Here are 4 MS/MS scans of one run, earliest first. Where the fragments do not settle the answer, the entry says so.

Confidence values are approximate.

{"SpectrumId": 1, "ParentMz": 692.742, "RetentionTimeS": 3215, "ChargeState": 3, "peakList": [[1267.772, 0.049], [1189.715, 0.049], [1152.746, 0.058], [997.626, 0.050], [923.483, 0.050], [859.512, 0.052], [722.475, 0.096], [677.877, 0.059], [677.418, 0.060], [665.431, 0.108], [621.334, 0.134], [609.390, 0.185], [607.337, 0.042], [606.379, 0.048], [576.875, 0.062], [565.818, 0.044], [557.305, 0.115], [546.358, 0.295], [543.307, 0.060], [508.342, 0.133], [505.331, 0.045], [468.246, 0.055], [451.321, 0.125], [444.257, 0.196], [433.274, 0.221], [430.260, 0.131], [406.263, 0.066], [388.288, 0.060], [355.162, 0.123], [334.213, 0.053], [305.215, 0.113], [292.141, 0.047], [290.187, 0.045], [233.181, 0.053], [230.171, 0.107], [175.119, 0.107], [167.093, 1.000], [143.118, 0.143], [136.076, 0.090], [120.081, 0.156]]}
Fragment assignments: 451.321 y1 +K(+304.21) | 508.342 y2 +G | 609.390 y3 +T | 722.475 y4 +I | 1189.715 y8 | 433.274 b1 +(+304.21)-Q | 546.358 b2 +L | 444.257 b4^2+ +FH(+57.02) | 557.305 b6^2+ +PE | 621.334 b7^2+ +Q | 677.877 b8^2+ +L | 665.431 a3 | 355.162 PEQ internal | 468.246 PEQL internal | 120.081 imm. F | 305.215 tag ion
Proposed peptides:
  (+304.21)-QLFH(+57.02)PEQLITGK(+304.21) | 60%
  (+304.21)-QIFH(+57.02)PEQLITGK(+304.21) | 15%
Leucine and isoleucine cannot be told apart here.

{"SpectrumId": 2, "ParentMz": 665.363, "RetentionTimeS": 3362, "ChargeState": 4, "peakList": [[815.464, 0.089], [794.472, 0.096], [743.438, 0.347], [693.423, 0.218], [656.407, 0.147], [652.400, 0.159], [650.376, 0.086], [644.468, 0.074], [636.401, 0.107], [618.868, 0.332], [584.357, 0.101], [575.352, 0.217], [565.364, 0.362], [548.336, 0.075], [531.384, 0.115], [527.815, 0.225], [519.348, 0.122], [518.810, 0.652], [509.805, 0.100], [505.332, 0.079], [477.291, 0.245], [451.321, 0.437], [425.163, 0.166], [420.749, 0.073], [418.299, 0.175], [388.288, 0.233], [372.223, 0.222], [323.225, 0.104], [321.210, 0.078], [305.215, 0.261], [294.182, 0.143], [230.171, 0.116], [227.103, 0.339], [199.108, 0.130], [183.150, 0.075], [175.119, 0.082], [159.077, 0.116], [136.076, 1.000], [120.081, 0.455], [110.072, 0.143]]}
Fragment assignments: 451.321 y1 +K(+304.21) | 565.364 y2 +N | 636.401 y3 +A | 693.423 y4 +G | 794.472 y5 +T | 418.299 b1 +(+304.21)-I | 519.348 b2 +T | 656.407 b3 +H | 743.438 b4 +S | 372.223 b4^2+ | 420.749 b5^2+ +P | 477.291 b6^2+ +L | 527.815 b7^2+ +T | 584.357 b8^2+ +I | 548.336 y2-NH3 | 518.810 b7-H2O^2+ | 575.352 b8-H2O^2+ | 159.077 TG internal | 199.108 PE-CO internal | 227.103 PE internal | 110.072 imm. H | 120.081 imm. F | 136.076 imm. Y | 305.215 tag ion
Proposed peptides:
  (+304.21)-ITHSPLTIC(+57.02)FPEYTGANK(+304.21) with an M+1 precursor | 99%

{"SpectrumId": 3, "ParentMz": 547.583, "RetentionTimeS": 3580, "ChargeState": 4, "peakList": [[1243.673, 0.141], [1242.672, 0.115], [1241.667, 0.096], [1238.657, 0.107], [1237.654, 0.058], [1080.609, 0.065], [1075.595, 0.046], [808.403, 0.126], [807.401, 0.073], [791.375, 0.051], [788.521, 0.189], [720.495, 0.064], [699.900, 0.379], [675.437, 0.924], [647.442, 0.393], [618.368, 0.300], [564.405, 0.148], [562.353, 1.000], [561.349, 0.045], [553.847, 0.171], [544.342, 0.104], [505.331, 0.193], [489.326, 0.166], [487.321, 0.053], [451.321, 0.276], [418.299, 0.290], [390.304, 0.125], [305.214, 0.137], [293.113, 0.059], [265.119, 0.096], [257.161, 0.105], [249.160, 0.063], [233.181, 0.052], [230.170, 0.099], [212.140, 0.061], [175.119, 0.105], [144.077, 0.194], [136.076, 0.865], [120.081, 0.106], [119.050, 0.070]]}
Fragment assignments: 451.321 y1 +K(+304.21) | 564.405 y2 +L | 720.495 y4 +GV | 489.326 y6^2+ +TR | 553.847 y7^2+ +E | 618.368 y8^2+ +E | 699.900 y9^2+ +Y | 418.299 b1 +(+304.21)-I | 505.331 b2 +S | 562.353 b3 +G | 675.437 b4 +L | 788.521 b5 +I | 487.321 b2-H2O | 544.342 b3-H2O | 390.304 a1 | 647.442 a4 | 265.119 YE-CO internal | 293.113 YE internal | 136.076 imm. Y | 305.214 tag ion
Proposed peptides:
  (+304.21)-ISGLIYEETRGVLK(+304.21) with an M+1 precursor | 99%

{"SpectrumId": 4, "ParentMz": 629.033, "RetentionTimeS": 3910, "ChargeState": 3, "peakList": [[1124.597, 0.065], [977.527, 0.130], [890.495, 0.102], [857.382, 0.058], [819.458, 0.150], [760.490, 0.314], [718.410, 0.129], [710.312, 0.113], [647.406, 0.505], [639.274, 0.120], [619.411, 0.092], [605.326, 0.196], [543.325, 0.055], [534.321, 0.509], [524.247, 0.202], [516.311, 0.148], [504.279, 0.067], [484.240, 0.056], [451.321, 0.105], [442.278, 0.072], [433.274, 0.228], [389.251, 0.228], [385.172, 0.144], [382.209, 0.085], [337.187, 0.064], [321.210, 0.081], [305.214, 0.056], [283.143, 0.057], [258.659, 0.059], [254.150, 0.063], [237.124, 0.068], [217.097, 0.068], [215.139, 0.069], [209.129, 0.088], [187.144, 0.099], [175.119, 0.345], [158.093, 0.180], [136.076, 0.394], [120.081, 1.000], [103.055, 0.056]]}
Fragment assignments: 175.119 y1 +R | 389.251 y3 +TL | 504.279 y4 +D | 605.326 y5 +T | 718.410 y6 +L | 819.458 y7 +T | 890.495 y8 +A | 977.527 y9 +S | 1124.597 y10 +F | 433.274 b1 +(+304.21)-Q | 534.321 b2 +T | 647.406 b3 +L | 760.490 b4 +L | 158.093 y1-NH3 | 516.311 b2-H2O | 619.411 a3 | 187.144 TL-CO internal | 215.139 TL internal | 120.081 imm. F | 305.214 tag ion
Proposed peptides:
  (+304.21)-QTLLFSATLTDTLR with an M+1 precursor | 99%

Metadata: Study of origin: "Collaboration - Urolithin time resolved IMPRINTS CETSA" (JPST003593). Species of origin: Homo sapiens. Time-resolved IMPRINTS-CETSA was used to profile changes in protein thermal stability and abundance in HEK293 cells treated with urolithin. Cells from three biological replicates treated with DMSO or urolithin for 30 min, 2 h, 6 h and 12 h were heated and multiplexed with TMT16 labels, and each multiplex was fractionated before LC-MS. HEK293 cells treated, heat-challenged (IMPRINTS-CETSA), soluble proteins digested, TMT16-labelled, pooled and fractionated offline; fractions analysed by LC-MS/MS on a Q Exactive. Sample conditions: strain: HEK293; material: cells; fraction: 18. Digestion: trypsin. Fragmentation was carried out by HCD, with Q Exactive as the instrument.